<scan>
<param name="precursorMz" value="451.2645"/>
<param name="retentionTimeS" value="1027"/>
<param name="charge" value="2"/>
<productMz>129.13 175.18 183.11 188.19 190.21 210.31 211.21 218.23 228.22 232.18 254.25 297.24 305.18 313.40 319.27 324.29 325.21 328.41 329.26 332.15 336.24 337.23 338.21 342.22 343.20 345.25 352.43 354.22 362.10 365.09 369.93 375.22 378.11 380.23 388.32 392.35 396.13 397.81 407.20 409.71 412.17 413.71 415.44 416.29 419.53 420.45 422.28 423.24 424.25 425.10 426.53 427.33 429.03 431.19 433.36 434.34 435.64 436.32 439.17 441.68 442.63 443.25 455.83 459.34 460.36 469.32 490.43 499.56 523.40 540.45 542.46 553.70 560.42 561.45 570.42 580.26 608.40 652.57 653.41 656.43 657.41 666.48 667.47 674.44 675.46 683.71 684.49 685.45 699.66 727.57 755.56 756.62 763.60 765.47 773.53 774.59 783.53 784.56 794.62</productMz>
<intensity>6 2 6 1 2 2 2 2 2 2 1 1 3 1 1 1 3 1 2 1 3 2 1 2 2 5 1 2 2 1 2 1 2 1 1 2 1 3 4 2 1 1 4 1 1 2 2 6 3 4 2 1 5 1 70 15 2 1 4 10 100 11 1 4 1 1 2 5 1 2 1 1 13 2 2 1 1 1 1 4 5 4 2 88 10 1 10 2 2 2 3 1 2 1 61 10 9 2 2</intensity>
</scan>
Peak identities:
232.18,y2 +GR
345.25,y3 +L
459.34,y4 +N
560.42,y5 +T
674.44,y6 +N
773.53,y7 +V
228.22,b2 +KV
443.25,b4 +NT
656.43,y6-H2O
657.41,y6-NH3
755.56,y7-H2O
325.21,b3-NH3
442.63,parent-H2O 2+
460.36,y4 isotope
561.45,y5 isotope
675.46,y6 isotope
756.62,y7-H2O isotope
774.59,y7 isotope
Best match: KVNTNLGR
Estimated probability: 99%
Next best: n/a
Modified residues: none
Molecular formula: C37H68N14O12
Calculated monoisotopic mass: 900.5141 Da
Error: +0.4 ppm
Share of listed intensity explained: 55%
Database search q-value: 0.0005
From protein: Transaldolase (NWMN_1672, A0A0H3K955)
Residues: 205-212
Measured neutral mass: 900.514 Da

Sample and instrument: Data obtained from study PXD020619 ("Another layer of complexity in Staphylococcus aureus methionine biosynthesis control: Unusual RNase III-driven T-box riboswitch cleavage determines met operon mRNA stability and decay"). The sample derives from Staphylococcus aureus subsp. aureus str. Newman. Proteolytic enzyme: trypsin. Note that fragmentation was by CID. Fragment masses are of low resolution, good to about 0.5 m/z.